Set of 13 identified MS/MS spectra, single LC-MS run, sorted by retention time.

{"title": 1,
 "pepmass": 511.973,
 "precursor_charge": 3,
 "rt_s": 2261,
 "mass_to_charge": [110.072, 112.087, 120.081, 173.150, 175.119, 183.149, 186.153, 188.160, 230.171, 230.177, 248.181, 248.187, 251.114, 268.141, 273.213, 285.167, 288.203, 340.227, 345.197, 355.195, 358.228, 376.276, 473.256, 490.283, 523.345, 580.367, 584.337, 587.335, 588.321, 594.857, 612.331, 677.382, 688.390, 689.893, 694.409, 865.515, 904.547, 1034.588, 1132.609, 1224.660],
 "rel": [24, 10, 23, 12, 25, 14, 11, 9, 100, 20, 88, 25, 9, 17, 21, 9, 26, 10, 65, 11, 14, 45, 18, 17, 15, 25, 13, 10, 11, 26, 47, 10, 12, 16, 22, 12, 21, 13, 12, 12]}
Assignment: (+229.16)-DQRPLNGFK(+229.16) isolated at M+1
Probability: 99%
Alternatives: n/a
Modifications: a TMT 6/10/11-plex tag on the N-terminus and a TMT 6/10/11-plex tag on K9 | Elemental formula: C63[13C]8H115N17[15N]2O18 | Calculated mass: 1531.8877 Da | Share of listed intensity explained: 49% | Protein match: MMS19 nucleotide excision repair protein homolog (MMS19, Q96T76) | Protein's organism: Homo sapiens | Order not fixed by the main ion series: P4-L5
Fragment annotation: 230.171 whole tag | 345.197 b1 | 612.331 b3-NH3 | 376.276 y1 | 594.857 y8++ | 580.367 y3 | 120.081 Imm-F | 694.409 y4 | 904.547 y6 | 473.256 b2 | 523.345 y2 | 355.195 b4-NH3++ | 112.087 Imm-R-NH3 | 677.382 y4-NH3

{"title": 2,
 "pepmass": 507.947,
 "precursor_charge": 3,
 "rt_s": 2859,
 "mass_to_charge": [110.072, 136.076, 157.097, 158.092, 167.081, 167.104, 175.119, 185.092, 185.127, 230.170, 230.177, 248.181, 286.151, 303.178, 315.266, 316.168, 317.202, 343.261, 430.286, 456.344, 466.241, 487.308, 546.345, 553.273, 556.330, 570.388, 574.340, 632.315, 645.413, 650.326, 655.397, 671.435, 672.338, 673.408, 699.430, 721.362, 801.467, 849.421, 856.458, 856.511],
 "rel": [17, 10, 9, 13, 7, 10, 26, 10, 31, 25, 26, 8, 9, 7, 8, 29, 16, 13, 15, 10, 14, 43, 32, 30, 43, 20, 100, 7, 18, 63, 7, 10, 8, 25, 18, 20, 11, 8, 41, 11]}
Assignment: (+229.16)-SLGSVQAPSYGAR
Probability: 99%
Alternatives: n/a
Modifications: a TMT 6/10/11-plex tag on the N-terminus | Elemental formula: C63[13C]4H109N18[15N]O21 | Calculated mass: 1520.8150 Da | Share of listed intensity explained: 68% | Protein match: Keratin, type I cytoskeletal 18 (KRT18, P05783) | Protein's organism: Homo sapiens | Order not fixed by the main ion series: G11-A12
Fragment annotation: 574.340 b4 | 650.326 y6 | 556.330 b4-H2O | 487.308 b3 | 546.345 a4 | 553.273 y5 | 175.119 y1 | 230.170 whole tag | 673.408 b5 | 721.362 y7 | 645.413 a5 | 317.202 b1 | 430.286 b2 | 466.241 y4 | 158.092 y1-NH3 | 801.467 b6 | 185.092 PS internal | 136.076 Imm-Y | 157.097 PS-CO internal | 286.151 y3-NH3 | 849.421 y8 | 632.315 y6-H2O | 655.397 b5-H2O | 303.178 y3 | 167.081 PS-H2O internal

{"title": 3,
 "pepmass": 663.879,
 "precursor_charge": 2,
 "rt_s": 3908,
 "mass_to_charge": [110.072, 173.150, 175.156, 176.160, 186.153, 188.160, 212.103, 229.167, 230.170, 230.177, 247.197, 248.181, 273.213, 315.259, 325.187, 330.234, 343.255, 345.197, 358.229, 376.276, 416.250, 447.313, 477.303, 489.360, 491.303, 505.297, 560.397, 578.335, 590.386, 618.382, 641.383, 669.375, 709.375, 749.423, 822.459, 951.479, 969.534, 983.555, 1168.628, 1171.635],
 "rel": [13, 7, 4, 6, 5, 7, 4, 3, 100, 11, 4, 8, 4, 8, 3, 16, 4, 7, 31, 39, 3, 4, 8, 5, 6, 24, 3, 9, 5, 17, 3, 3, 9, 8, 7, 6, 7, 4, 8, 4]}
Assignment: (+229.16)-QFLMSDK(+229.16)
Probability: 99%
Alternatives: n/a
Modifications: a TMT 6/10/11-plex tag on the N-terminus and a TMT 6/10/11-plex tag on K7 | Elemental formula: C54[13C]8H101N11[15N]2O16S | Calculated mass: 1325.7419 Da | Share of listed intensity explained: 68% | Protein match: Beta-arrestin-1 (ARRB1, P49407) | Protein's organism: Homo sapiens | Order not fixed by the main ion series: none
Fragment annotation: 230.170 whole tag | 376.276 y1 | 358.229 b1 | 505.297 b2 | 618.382 b3 | 330.234 a1 | 578.335 y3 | 709.375 y4 | 477.303 a2 | 749.423 b4 | 969.534 y6 | 822.459 y5 | 951.479 b6 | 491.303 y2 | 590.386 a3

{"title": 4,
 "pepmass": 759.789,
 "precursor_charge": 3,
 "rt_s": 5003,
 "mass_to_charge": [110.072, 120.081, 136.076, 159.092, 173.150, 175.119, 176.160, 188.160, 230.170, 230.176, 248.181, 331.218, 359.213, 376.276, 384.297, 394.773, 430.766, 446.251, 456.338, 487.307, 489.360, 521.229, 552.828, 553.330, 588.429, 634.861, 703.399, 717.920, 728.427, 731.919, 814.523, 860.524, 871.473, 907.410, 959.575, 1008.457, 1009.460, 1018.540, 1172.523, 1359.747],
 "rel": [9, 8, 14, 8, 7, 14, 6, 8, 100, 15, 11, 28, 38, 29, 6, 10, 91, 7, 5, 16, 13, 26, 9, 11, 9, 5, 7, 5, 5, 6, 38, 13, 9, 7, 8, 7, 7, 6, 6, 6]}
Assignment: (+229.16)-EPSSQLFSK(+229.16)PEVIK(+229.16) isolated at M+1
Probability: 99%
Alternatives: n/a
Modifications: a TMT 6/10/11-plex tag on the N-terminus, a TMT 6/10/11-plex tag on K9 and a TMT 6/10/11-plex tag on K14 | Elemental formula: C96[13C]12H177N20[15N]3O29 | Calculated mass: 2275.3396 Da | Share of listed intensity explained: 46% | Protein match: Epithelial splicing regulatory protein 2 (ESRP2, Q9H6T0) | Protein's organism: Homo sapiens | Order not fixed by the main ion series: P2-L6, S8-K9, P10-E11
Fragment annotation: 230.170 whole tag | 359.213 b1 | 814.523 y5 | 376.276 y1 | 331.218 a1 | 489.360 y2 | 588.429 y3 | 871.473 b6 | 959.575 y13++ | 120.081 Imm-F | 1018.540 b7 | 731.919 b9++

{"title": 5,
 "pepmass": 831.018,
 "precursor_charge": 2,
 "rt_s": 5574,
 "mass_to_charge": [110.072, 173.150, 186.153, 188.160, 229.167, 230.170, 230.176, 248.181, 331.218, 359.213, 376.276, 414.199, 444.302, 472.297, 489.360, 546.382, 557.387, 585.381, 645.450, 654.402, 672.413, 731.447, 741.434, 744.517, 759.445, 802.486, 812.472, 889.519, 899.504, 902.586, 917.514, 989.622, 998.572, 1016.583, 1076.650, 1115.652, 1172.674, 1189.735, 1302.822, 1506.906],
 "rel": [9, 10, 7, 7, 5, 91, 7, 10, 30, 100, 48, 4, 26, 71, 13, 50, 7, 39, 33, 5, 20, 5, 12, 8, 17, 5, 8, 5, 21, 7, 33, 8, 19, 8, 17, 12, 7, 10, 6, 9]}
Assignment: (+229.16)-EIISSASVVGLK(+229.16)
Probability: 99%
Alternatives: n/a
Modifications: a TMT 6/10/11-plex tag on the N-terminus and a TMT 6/10/11-plex tag on K12 | Elemental formula: C69[13C]8H135N15[15N]2O22 | Calculated mass: 1660.0177 Da | Share of listed intensity explained: 91% | Protein match: Cullin-associated NEDD8-dissociated protein 1 (CAND1, Q86VP6) | Protein's organism: Homo sapiens | Order not fixed by the main ion series: A6-S7
Fragment annotation: 359.213 b1 | 230.170 whole tag | 472.297 b2 | 546.382 y3 | 376.276 y1 | 585.381 b3 | 645.450 y4 | 917.514 b7 | 331.218 a1 | 444.302 a2 | 899.504 b7-H2O | 672.413 b4 | 998.572 b8-H2O | 1076.650 y9 | 759.445 b5 | 489.360 y2 | 1115.652 b9 | 741.434 b5-H2O | 1189.735 y10 | 989.622 y8 | 1016.583 b8 | 812.472 b6-H2O | 744.517 y5 | 1172.674 b10 | 557.387 a3 | 902.586 y7 | 1302.822 y11 | 654.402 b4-H2O | 889.519 a7 | 731.447 a5

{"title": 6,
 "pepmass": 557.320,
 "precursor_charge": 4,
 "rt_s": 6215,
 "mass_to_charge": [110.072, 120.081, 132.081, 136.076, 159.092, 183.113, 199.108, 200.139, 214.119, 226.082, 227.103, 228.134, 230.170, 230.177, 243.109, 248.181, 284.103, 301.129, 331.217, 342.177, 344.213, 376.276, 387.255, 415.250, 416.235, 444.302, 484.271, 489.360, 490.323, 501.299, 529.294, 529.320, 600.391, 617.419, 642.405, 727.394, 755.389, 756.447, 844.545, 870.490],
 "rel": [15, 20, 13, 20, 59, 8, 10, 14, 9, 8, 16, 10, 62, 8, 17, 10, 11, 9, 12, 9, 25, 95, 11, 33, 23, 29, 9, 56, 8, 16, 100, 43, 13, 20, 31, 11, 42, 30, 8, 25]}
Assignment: (+229.16)-NANPEWNQVVNLQIK(+229.16) isolated at M+1
Probability: 99%
Alternatives: n/a
Modifications: a TMT 6/10/11-plex tag on the N-terminus and a TMT 6/10/11-plex tag on K15 | Elemental formula: C94[13C]8H163N25[15N]2O28 | Calculated mass: 2224.2370 Da | Share of listed intensity explained: 67% | Protein match: Myoferlin (MYOF, Q9NZM1) | Protein's organism: Homo sapiens | Order not fixed by the main ion series: P4-E5, W6-V10, N11-L12
Fragment annotation: 529.294 b3 | 376.276 y1 | 230.170 whole tag | 159.092 Imm-W | 489.360 y2 | 755.389 b5 | 415.250 b2 | 344.213 b1 | 617.419 y3 | 243.109 NQ internal | 501.299 a3 | 227.103 PE internal | 200.139 QV-CO internal | 600.391 y3-NH3 | 387.255 a2 | 727.394 a5 | 228.134 QV internal | 199.108 PE-CO internal | 342.177 NQV internal | 301.129 WN internal | 214.119 VN internal | 844.545 y5

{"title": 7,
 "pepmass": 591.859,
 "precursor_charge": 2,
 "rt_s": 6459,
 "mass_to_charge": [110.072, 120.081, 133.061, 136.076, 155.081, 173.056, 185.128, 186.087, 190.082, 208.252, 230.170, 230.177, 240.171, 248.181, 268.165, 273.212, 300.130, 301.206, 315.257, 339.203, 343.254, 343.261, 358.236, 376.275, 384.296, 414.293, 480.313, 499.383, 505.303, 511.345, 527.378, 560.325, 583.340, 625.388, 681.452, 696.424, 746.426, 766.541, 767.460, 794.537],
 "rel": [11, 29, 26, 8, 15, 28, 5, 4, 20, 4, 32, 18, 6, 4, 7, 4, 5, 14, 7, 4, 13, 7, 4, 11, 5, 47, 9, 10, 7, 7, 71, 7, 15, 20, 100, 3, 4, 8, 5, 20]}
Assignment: (+229.16)-IAIPGLAGAGN
Probability: 99%
Alternatives: n/a
Modifications: a TMT 6/10/11-plex tag on the N-terminus | Elemental formula: C50[13C]4H92N13[15N]O15 | Calculated mass: 1181.6971 Da | Share of listed intensity explained: 70% | Protein match: Polypyrimidine tract-binding protein 1 (PTBP1, P26599) | Protein's organism: Homo sapiens | Termini: one end was not made by the enzyme | Order not fixed by the main ion series: P4-G5, A7-A9
Fragment annotation: 681.452 b5 | 527.378 b3 | 414.293 b2 | 230.170 whole tag | 173.056 y2-NH3 | 133.061 y1 | 190.082 y2 | 794.537 b6 | 155.081 PG internal | 583.340 precursor-NH3++ | 343.254 b1 | 499.383 a3 | 766.541 a6 | 268.165 IPG internal | 315.257 a1 | 300.130 y4-H2O | 185.128 AI internal | 339.203 AIPG internal | 186.087 GAG internal

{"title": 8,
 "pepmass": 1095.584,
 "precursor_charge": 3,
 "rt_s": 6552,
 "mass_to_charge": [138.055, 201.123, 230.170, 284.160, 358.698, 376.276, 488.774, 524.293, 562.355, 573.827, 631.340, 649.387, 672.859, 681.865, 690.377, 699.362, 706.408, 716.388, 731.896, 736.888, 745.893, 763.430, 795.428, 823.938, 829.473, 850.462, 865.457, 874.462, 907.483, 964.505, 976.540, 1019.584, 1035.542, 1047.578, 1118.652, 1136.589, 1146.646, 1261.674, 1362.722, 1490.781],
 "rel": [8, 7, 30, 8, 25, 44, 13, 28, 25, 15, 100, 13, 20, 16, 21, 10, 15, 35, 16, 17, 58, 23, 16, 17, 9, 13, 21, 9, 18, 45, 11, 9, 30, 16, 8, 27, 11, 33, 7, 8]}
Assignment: (+229.16)-SRQDLFAVDTQVGTVTSLTAGGSGGSWK(+229.16) isolated at M+1
Probability: 99%
Alternatives: n/a
Modifications: a TMT 6/10/11-plex tag on the N-terminus and a TMT 6/10/11-plex tag on K28 | Elemental formula: C137[13C]8H233N37[15N]2O47 | Calculated mass: 3282.7250 Da | Share of listed intensity explained: 94% | Protein match: Acylamino-acid-releasing enzyme (APEH, P13798) | Protein's organism: Homo sapiens | Order not fixed by the main ion series: S1-D4, V15-L18
Fragment annotation: 631.340 b9++ | 745.893 b11++ | 964.505 y8 | 376.276 y1 | 716.388 b4 | 1261.674 b9 | 230.170 whole tag | 1035.542 y9 | 524.293 b7++ | 1136.589 y10 | 358.698 b4++ | 562.355 y2 | 763.430 y5 | 865.457 b14-H2O++ | 672.859 b10-H2O++ | 907.483 y7 | 736.888 b11-H2O++ | 823.938 b13++ | 1047.578 b7 | 681.865 b10++ | 795.428 b12++ | 573.827 b8++ | 706.408 y4 | 649.387 y3 | 850.462 y6 | 488.774 b6++ | 1146.646 b8 | 976.540 b6 | 699.362 b4-NH3 | 874.462 b14++ | 1019.584 a7 | 829.473 b5 | 1118.652 a8 | 1490.781 b11 | 201.123 TV internal | 1362.722 b10

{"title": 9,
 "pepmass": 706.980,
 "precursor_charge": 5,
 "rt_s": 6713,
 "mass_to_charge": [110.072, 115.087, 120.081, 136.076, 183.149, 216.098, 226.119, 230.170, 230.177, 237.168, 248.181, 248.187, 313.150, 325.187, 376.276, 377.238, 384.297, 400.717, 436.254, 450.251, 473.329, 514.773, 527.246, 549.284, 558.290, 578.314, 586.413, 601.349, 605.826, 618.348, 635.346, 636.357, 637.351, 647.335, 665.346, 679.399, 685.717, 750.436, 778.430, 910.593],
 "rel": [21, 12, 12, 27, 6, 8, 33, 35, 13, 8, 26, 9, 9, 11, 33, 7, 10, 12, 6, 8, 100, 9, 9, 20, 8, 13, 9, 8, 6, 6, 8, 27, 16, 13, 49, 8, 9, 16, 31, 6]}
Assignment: (+229.16)-FSNSIPQSQTGNSETATPTNVDLPQVIPK(+229.16) isolated at M+2
Probability: 85%
Alternatives: n/a
Modifications: a TMT 6/10/11-plex tag on the N-terminus and a TMT 6/10/11-plex tag on K29 | Elemental formula: C148[13C]8H252N38[15N]2O52 | Calculated mass: 3527.8513 Da | Share of listed intensity explained: 62% | Protein match: 28S rRNA (cytosine(4447)-C(5))-methyltransferase (NOP2, P46087) | Protein's organism: Homo sapiens | Order not fixed by the main ion series: S2-N3, P6-L23, P24-V26
Fragment annotation: 473.329 y2 | 665.346 b4 | 230.170 whole tag | 226.119 PQ internal | 376.276 y1 | 778.430 b5 | 637.351 a4 | 750.436 a5 | 578.314 b3 | 647.335 b4-H2O | 120.081 Imm-F | 325.187 PQV internal | 586.413 y3 | 313.150 PQS internal | 527.246 PTNVD internal | 237.168 y2++ | 216.098 QS internal | 377.238 b1 | 910.593 y6

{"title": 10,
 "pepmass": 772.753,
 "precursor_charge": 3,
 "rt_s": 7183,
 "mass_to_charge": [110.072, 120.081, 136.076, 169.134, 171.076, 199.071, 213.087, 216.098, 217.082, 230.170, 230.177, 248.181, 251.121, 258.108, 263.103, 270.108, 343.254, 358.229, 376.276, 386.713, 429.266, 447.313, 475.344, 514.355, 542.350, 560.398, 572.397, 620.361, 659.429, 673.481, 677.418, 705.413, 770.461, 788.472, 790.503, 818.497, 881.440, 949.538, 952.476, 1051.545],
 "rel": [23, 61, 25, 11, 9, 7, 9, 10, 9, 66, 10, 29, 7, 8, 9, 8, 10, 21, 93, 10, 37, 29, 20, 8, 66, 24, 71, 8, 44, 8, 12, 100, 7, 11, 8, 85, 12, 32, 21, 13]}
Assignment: (+229.16)-QALYLMFDTSQESPVK(+229.16) isolated at M+1
Probability: 99%
Alternatives: n/a
Modifications: a TMT 6/10/11-plex tag on the N-terminus and a TMT 6/10/11-plex tag on K16 | Elemental formula: C99[13C]8H169N21[15N]2O31S | Calculated mass: 2314.2285 Da | Share of listed intensity explained: 77% | Protein match: Transforming acidic coiled-coil-containing protein 2 (TACC2, O95359) | Protein's organism: Homo sapiens | Order not fixed by the main ion series: F7-Q11
Fragment annotation: 705.413 b4 | 376.276 y1 | 818.497 b5 | 572.397 y3 | 542.350 b3 | 230.170 whole tag | 120.081 Imm-F | 659.429 y4 | 429.266 b2 | 949.538 b6 | 136.076 Imm-Y | 358.229 b1 | 475.344 y2 | 677.418 a4 | 788.472 y5 | 216.098 SQ internal | 263.103 FD internal | 217.082 DT internal | 514.355 a3 | 258.108 QE internal | 790.503 a5 | 199.071 DT-H2O internal | 770.461 y5-H2O

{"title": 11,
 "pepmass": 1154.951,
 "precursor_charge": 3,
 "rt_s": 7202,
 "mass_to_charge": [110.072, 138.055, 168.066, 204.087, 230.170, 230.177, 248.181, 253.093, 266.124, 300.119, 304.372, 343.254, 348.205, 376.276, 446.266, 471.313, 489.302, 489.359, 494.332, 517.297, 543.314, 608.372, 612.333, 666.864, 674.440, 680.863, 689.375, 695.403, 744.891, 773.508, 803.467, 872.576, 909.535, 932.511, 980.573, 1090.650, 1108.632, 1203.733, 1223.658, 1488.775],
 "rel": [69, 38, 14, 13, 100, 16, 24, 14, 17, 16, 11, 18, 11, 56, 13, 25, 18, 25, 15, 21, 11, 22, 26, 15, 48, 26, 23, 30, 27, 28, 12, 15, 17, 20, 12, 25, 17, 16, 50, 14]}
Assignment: (+229.16)-IQHSITAQDHQPTPDSC(+57.02)IISMVVGQLK(+229.16) isolated at M+1
Probability: 99%
Alternatives: n/a
Modifications: a TMT 6/10/11-plex tag on the N-terminus, carbamidomethylation on C17 and a TMT 6/10/11-plex tag on K27 | Elemental formula: C144[13C]8H251N39[15N]2O46S2 | Calculated mass: 3460.8212 Da | Share of listed intensity explained: 75% | Protein match: Nuclear transport factor 2 (NUTF2, P61970) | Protein's organism: Homo sapiens | Order not fixed by the main ion series: I5-T6, P12-I18, S20-M21, G24-Q25
Fragment annotation: 230.170 whole tag | 110.072 Imm-H | 376.276 y1 | 1223.658 b9 | 674.440 y4 | 695.403 b4 | 773.508 y5 | 744.891 b11++ | 612.333 b9++ | 680.863 b10++ | 471.313 b2 | 489.359 y2 | 1090.650 y8 | 608.372 b3 | 343.254 b1 | 266.124 QH internal | 1108.632 b8 | 909.535 b6 | 300.119 PDS internal | 1203.733 y9 | 872.576 y6 | 253.093 DH internal | 1488.775 b11 | 446.266 b6-H2O++ | 980.573 b7 | 348.205 b4++

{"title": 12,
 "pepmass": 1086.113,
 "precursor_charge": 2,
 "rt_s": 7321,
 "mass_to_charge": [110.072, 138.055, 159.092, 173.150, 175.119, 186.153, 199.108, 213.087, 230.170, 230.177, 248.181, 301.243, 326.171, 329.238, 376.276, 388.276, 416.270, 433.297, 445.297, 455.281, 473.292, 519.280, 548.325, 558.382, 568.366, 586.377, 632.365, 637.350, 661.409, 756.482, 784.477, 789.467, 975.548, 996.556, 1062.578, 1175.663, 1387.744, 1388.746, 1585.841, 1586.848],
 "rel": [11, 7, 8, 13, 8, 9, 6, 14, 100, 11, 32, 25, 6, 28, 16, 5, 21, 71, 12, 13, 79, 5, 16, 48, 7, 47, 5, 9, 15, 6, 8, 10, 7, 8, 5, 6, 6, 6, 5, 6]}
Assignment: (+229.16)-VSGLPTPDLSWQLDGK(+229.16)
Probability: 99%
Alternatives: n/a
Modifications: a TMT 6/10/11-plex tag on the N-terminus and a TMT 6/10/11-plex tag on K16 | Elemental formula: C93[13C]8H161N21[15N]2O29 | Calculated mass: 2170.2040 Da | Share of listed intensity explained: 85% | Protein match: Palladin (PALLD, Q8WX93) | Protein's organism: Homo sapiens | Order not fixed by the main ion series: P5-T6, P7-D8
Fragment annotation: 230.170 whole tag | 473.292 b3 | 433.297 y2 | 558.382 a4 | 586.377 b4 | 329.238 b1 | 301.243 a1 | 416.270 b2 | 376.276 y1 | 548.325 y3 | 661.409 y4 | 213.087 PD internal | 455.281 b3-H2O | 445.297 a3 | 789.467 y5 | 784.477 b6 | 159.092 Imm-W | 996.556 b8 | 975.548 y6 | 568.366 b4-H2O | 1175.663 y8 | 1388.746 y10 isotope | 326.171 PDL internal | 1387.744 y10 | 199.108 PT internal | 756.482 a6 | 1586.848 y12 isotope | 1062.578 y7 | 388.276 a2 | 1585.841 y12

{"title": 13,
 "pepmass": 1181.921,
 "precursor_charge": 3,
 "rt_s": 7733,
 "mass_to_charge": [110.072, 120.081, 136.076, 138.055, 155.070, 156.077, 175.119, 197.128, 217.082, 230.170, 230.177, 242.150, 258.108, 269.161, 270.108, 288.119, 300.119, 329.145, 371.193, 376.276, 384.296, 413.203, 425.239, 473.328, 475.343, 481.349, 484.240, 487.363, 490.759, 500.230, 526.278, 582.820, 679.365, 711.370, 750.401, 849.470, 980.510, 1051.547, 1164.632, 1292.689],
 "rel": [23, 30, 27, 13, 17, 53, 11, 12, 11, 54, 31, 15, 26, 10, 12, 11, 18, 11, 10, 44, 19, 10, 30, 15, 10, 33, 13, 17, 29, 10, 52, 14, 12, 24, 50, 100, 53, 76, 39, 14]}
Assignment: (+229.16)-FQSSAVMALQEASEAYLVGLFEDTNLC(+57.02)AIH
Probability: 90%
Alternatives: n/a
Modifications: a TMT 6/10/11-plex tag on the N-terminus and carbamidomethylation on C27 | Elemental formula: C154[13C]4H244N37[15N]O50S2 | Calculated mass: 3542.7264 Da | Share of listed intensity explained: 61% | Protein match: Histone H3.2 (H3C15, Q71DI3) | Protein's organism: Homo sapiens | Termini: one end was not made by the enzyme | Order not fixed by the main ion series: F1-S4, E11-L26, C27-A28
Fragment annotation: 849.470 b6 | 1051.547 b8 | 230.170 whole tag | 980.510 b7 | 156.077 y1 | 750.401 b5 | 1164.632 b9 | 120.081 Imm-F | 136.076 Imm-Y | 258.108 QE internal | 110.072 Imm-H | 242.150 LQ internal | 1292.689 b10 | 679.365 b4 | 270.108 EAS-H2O internal | 288.119 EAS internal | 329.145 QEA internal | 217.082 SE internal | 371.193 LQE internal | 500.230 y4 | 269.161 y2

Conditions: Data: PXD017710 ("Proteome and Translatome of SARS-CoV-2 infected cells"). Organism of origin: Homo sapiens. Sample details: run type: fraction series; material: cells; fraction: 6. Protein digestion was performed with trypsin. The spectra come from Q Exactive HF, and fragmentation was by HCD.